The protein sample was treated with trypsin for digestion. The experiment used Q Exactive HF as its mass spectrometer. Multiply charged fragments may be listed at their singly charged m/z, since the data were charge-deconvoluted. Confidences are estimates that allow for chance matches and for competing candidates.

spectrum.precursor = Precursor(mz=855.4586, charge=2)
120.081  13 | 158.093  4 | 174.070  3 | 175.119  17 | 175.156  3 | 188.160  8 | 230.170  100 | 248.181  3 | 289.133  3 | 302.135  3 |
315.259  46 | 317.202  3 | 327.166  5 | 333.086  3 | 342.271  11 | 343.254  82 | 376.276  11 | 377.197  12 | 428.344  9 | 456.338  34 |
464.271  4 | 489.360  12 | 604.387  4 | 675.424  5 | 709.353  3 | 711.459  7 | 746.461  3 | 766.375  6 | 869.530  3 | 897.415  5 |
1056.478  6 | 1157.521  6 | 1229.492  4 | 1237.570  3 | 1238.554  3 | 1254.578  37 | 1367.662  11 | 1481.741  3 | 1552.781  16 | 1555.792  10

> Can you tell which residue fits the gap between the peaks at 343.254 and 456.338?
The residue mass of leucine or isoleucine (L/I) is 113.084, which matches the gap of 113.084.

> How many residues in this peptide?
It contains 14 residues.

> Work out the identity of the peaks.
[(120.081, "Imm-F"), (158.093, "y1-NH3"), (175.119, "y1"), (230.170, "whole tag"), (289.133, "y2-NH3"), (302.135, "internal TEA"), (315.259, "a1"), (327.166, "internal PTGA"), (343.254, "b1"), (377.197, "y3"), (428.344, "a2"), (456.338, "b2"), (711.459, "b5"), (869.530, "b7"), (1056.478, "y10"), (1157.521, "y11"), (1254.578, "y12"), (1367.662, "y13")]

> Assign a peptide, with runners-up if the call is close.
[+229.1629]-ILPTGASSFTEAMR
P(correct): 99%

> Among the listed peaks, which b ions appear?
b1, b2, b5 and b7.